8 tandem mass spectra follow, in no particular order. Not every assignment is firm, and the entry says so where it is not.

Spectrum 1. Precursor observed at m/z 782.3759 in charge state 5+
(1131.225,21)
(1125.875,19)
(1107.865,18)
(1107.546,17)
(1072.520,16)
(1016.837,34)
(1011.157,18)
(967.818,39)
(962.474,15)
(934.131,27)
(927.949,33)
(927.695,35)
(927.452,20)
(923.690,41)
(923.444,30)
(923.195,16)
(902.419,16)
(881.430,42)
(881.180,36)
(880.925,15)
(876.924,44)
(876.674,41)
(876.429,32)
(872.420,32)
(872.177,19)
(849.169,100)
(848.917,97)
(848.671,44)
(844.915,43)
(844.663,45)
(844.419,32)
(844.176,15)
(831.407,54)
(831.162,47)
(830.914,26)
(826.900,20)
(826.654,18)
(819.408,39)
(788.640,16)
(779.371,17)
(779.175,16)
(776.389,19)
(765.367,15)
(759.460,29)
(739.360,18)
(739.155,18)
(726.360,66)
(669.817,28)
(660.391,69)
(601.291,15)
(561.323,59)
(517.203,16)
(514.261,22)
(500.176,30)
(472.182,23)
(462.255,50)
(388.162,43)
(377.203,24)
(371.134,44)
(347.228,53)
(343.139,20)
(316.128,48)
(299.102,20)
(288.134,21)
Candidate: unidentified

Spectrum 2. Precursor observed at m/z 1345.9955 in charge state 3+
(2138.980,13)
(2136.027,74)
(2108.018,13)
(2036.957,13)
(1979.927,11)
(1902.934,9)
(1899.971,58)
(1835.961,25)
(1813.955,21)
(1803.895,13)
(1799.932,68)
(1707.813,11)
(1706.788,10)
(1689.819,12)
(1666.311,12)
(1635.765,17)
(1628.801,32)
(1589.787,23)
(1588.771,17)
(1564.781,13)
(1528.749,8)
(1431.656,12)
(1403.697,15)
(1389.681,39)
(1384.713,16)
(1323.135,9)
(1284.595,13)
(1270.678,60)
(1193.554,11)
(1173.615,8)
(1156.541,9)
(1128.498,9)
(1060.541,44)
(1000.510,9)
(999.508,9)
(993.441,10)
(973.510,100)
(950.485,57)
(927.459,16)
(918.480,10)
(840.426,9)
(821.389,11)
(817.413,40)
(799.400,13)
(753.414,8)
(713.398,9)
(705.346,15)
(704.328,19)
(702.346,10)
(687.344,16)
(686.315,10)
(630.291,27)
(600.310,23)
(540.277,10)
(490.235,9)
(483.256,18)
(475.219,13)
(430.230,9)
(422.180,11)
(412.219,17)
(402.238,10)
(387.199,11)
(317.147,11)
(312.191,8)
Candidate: none found

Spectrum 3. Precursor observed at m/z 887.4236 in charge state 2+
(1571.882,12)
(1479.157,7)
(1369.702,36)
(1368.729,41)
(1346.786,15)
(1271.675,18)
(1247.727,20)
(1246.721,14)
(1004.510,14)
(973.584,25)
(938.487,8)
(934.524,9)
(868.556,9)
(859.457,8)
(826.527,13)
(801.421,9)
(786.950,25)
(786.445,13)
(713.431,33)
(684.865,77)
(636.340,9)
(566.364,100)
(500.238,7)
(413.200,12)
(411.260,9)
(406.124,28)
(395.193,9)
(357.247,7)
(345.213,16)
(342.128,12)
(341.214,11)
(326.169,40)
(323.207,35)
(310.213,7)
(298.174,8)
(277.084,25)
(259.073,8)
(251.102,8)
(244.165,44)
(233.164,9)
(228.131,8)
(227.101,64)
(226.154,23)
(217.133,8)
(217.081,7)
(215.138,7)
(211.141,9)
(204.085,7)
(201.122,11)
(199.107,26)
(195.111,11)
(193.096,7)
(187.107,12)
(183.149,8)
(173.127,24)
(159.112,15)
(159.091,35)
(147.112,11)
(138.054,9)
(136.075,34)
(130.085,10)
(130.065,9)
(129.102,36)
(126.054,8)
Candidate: none found

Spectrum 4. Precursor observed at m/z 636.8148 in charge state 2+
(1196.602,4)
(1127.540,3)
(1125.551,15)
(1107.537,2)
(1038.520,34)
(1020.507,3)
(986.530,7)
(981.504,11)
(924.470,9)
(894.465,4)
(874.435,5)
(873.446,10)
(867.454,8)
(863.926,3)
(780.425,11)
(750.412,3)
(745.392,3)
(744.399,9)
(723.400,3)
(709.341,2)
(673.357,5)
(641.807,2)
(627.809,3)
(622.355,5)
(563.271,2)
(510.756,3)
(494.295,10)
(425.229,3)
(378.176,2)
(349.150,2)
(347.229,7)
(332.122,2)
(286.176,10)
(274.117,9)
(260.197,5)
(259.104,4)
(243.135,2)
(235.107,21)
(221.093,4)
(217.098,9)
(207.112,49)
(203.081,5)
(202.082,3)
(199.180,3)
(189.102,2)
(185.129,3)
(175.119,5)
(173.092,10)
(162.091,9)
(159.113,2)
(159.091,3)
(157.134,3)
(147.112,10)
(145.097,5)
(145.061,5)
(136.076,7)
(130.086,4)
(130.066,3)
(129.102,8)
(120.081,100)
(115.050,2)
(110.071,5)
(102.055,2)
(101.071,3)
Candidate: not identified

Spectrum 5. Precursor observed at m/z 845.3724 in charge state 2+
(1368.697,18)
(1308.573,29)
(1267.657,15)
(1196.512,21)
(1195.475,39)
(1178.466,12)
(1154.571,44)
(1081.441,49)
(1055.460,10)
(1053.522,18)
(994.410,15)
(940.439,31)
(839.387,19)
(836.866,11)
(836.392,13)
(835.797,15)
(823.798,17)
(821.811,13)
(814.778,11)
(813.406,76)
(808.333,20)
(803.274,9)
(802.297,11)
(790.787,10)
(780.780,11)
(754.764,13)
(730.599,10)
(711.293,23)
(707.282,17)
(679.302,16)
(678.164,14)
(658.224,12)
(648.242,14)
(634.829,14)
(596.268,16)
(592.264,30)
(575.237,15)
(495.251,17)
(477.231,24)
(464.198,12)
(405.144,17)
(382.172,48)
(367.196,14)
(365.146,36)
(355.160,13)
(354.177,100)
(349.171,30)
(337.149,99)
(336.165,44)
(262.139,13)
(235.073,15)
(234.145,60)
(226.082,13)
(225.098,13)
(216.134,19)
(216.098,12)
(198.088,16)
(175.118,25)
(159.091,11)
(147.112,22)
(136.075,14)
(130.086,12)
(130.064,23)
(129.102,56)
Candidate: no peptide assigned

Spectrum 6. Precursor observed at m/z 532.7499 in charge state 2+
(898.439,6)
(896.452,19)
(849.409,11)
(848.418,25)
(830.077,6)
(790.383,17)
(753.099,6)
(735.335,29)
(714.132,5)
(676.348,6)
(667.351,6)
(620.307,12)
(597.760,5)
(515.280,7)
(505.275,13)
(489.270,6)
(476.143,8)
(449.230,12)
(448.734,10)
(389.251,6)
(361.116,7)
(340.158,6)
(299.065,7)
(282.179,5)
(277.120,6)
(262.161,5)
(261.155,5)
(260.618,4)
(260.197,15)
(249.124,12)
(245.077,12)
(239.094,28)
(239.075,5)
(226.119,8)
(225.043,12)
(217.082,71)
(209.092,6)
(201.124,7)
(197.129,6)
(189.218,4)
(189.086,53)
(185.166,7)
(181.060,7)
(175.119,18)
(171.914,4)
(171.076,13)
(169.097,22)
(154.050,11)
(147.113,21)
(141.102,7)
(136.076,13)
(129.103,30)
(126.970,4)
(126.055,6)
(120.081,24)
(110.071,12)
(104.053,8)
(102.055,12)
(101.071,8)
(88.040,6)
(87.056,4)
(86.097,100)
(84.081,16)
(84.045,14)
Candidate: SEIDMNDIK - 90% or (ac)-SSDLAC(cam)IEK - 5%
Formula: C43H73N11O18S
Error: -0.3 ppm
Intensity explained: 52%
Marked peaks (top candidate): 147.113 -> y1 | 260.197 -> y2 | 489.270 -> y4 | 620.307 -> y5 | 735.335 -> y6 | 848.418 -> y7 | 217.082 -> b2 | 129.103 -> y1-H2O | 189.086 -> a2 | 361.116 -> int. DMN | 476.143 -> int. DMND | 84.045 -> imm E-H2O | 84.081 -> imm K-NH3 | 86.097 -> imm L/I | 87.056 -> imm N | 88.040 -> imm D | 102.055 -> imm E | 104.053 -> imm M | 849.409 -> y7 iso1

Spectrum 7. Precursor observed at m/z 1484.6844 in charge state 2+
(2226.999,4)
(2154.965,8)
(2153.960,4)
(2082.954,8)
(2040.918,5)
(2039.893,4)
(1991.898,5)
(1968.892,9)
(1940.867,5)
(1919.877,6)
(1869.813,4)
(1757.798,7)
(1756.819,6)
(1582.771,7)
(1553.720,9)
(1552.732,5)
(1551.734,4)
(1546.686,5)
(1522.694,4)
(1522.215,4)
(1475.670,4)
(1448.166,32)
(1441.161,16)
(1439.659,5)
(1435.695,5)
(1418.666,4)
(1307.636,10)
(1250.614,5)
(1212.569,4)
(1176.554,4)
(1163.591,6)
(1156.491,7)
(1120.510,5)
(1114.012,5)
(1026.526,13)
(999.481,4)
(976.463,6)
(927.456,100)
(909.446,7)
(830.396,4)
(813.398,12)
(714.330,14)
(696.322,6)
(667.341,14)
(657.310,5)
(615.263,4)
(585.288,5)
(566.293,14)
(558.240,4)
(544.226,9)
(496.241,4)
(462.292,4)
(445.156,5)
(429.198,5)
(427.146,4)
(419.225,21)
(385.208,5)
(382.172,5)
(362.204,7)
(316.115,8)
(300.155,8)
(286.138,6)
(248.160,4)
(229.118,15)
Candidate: no confident match

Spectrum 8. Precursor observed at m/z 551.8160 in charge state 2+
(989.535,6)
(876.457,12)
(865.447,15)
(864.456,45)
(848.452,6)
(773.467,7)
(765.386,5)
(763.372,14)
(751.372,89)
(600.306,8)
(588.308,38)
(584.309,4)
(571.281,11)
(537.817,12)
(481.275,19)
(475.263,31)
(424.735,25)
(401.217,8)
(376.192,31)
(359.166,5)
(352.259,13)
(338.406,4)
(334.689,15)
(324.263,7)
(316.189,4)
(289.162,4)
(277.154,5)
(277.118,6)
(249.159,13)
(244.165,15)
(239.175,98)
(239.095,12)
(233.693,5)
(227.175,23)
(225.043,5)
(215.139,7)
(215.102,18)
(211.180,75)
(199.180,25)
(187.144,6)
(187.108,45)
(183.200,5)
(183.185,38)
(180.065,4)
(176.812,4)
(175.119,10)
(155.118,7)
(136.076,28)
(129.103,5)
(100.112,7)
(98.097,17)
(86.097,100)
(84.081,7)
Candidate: no confident match

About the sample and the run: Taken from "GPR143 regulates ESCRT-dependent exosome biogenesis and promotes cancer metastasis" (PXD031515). Derived from Homo sapiens. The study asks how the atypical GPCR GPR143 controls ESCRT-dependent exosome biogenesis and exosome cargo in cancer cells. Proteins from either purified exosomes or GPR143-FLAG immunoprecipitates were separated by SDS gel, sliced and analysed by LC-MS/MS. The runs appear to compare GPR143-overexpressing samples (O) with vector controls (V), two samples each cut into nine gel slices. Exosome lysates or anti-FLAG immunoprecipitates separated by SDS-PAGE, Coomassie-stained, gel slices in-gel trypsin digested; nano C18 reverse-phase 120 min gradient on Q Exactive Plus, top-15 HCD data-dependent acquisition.